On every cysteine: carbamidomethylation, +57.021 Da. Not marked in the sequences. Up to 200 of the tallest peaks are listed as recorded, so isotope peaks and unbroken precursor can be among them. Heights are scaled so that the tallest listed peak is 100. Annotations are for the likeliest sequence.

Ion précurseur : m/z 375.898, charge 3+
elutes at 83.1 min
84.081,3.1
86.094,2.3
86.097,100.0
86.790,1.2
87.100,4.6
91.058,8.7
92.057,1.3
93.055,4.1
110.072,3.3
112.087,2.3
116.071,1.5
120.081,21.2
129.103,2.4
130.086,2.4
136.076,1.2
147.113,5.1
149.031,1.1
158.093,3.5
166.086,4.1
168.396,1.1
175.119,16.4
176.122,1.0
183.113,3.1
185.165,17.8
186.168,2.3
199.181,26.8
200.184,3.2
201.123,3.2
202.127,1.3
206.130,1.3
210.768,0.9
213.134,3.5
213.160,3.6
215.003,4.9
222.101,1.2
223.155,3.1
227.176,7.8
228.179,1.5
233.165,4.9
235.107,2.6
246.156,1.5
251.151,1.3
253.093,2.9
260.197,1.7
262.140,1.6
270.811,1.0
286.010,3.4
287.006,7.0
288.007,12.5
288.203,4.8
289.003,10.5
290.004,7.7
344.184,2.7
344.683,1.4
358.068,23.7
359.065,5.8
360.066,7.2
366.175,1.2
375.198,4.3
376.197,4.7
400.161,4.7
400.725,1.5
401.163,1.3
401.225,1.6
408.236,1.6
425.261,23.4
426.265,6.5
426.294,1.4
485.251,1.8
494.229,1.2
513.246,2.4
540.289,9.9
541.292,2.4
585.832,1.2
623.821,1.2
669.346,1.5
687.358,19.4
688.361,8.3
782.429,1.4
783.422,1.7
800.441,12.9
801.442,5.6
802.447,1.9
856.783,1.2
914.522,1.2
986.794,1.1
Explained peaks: 147.113 y1; 540.289 y4; 687.358 y5; 344.184 y5(2+); 800.441 y6; 400.725 y6(2+); 213.160 b2; 129.103 y1-H2O; 130.086 y1-NH3; 783.422 y6-NH3; 185.165 a2; 199.181 internal IL-CO; 227.176 internal IL; 84.081 immonium K-NH3; 86.097 immonium L/I; 120.081 immonium F; 136.076 immonium Y; 87.100 immonium L/I M+1; 186.168 a2 M+1; 200.184 internal IL-CO M+1; 228.179 internal IL M+1; 344.683 y5(2+) M+1; 541.292 y4 M+1; 688.361 y5 M+1; 801.442 y6 M+1; 802.447 y6 M+2
Call: IVILFVMYK
Certainty: 95%
Competing matches: n/a
Elemental formula: C57H92N10O11S
Calculated mass: 1124.6668 Da
Cleavages seen: 5 of 8
Observed mass: 1124.672 Da
Specificity: one end was not made by the enzyme

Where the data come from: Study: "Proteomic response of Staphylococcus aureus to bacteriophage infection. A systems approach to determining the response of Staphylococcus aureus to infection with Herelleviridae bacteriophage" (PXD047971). The analysed material came from Staphylococcus aureus. Sample conditions: strain: SA191REV (sequence type 239); material: cells; medium: LB. Digestion enzyme: trypsin. What were the spectra measured on? Q Exactive HF.